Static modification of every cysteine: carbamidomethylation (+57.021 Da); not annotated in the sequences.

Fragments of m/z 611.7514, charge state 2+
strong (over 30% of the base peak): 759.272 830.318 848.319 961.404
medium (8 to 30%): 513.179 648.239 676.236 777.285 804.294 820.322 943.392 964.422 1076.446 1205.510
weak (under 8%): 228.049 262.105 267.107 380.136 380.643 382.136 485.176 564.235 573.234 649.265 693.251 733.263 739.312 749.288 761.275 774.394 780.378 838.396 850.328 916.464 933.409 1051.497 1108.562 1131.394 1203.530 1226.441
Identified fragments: y2 = 262.105, b2 = 267.107, b6-H2O(2+) = 380.136, b3 = 382.136, a4 = 485.176, b4 = 513.179, a5 = 648.239, b5 = 676.236, a6 = 749.288, b6-H2O = 759.272, b6 = 777.285, a7 = 820.322, b7-H2O = 830.318, b7 = 848.319, a8 = 933.409, b8-H2O = 943.392, b8 = 961.404
Rank 1: HEDMYTAINE - 99%
PTMs: none; Theoretical neutral mass: 1221.4972 Da; Error: -7.3 ppm; Intensity explained: 74%; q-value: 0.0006; Order taken from the database: H1-E2, N9-E10

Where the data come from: enzyme=trypsin. The instrument in this experiment was timsTOF Pro.